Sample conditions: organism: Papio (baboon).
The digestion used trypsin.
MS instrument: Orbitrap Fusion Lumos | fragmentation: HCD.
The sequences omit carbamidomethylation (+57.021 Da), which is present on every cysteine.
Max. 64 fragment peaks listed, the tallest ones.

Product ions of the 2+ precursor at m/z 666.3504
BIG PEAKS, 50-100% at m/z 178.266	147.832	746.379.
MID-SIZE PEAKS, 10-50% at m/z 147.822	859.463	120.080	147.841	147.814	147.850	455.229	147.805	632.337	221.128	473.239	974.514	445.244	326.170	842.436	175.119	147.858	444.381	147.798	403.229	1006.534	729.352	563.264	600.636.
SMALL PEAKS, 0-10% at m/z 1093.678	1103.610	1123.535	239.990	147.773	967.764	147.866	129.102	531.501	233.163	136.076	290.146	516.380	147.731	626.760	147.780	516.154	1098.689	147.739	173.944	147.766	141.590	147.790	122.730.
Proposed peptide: (pyro)-QITFLNTQIDR [0.99]
Molecular formula: C59H94N16O19; Theoretical neutral mass: 1330.6881 Da; Backbone bonds with an ion: 7 of 10; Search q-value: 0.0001; Protein: Regulator of G protein signaling 6 (RGS6, A0A2I3LTQ5)
Peak identities:
746.379	y6
859.463	y7
120.080	imm F
455.229	b4-H2O
632.337	y5
473.239	b4
445.244	a4
326.170	b3
842.436	y7-NH3
175.119	y1
403.229	y3
1006.534	y8
729.352	y6-NH3
290.146	y2